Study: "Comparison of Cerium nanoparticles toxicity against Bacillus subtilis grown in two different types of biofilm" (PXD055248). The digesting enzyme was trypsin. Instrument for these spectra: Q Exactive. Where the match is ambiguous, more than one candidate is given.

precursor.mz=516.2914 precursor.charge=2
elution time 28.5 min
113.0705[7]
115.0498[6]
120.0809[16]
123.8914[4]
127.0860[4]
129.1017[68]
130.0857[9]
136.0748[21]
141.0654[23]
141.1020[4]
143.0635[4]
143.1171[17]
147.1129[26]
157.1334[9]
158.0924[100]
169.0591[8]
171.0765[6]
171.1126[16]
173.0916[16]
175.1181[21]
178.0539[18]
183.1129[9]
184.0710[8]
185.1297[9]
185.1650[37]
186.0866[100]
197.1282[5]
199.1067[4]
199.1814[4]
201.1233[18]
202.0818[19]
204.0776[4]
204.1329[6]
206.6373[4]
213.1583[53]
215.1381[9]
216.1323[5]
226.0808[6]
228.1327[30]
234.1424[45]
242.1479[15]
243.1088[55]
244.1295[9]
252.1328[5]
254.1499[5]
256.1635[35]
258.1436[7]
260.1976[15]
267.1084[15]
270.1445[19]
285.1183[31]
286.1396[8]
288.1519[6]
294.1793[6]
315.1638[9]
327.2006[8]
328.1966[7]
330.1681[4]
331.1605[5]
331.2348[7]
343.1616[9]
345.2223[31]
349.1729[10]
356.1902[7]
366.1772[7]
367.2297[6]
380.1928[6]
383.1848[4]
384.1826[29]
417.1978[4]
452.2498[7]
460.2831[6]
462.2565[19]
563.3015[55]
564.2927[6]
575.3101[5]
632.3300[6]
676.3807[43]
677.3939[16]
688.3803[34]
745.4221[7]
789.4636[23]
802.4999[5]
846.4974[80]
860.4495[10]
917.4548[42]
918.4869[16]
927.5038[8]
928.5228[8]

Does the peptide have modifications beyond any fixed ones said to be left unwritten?
No, there is none to report.

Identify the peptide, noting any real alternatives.
* NAGLITLDSK: confident, 99%

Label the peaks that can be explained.
129.1017 [y1-18], 130.0857 [y1-17], 147.1129 [y1], 158.0924 [a2], 169.0591 [b2-17], 186.0866 [b2], 216.1323 [y2-18], 226.0808 [b3-17], 234.1424 [y2], 242.1479 [internal AGL], 243.1088 [b3], 328.1966 [a4], 331.1605 [y3-18], 349.1729 [y3], 356.1902 [b4], 417.1978 [internal TLDS], 452.2498 [b5-17], 462.2565 [y4], 563.3015 [y5], 676.3807 [y6], 789.4636 [y7], 846.4974 [y8]

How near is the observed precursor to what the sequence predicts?
By calculation the m/z is 516.2902, which means an error of +2.3 ppm.

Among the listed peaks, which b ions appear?
b2, b3 and b4.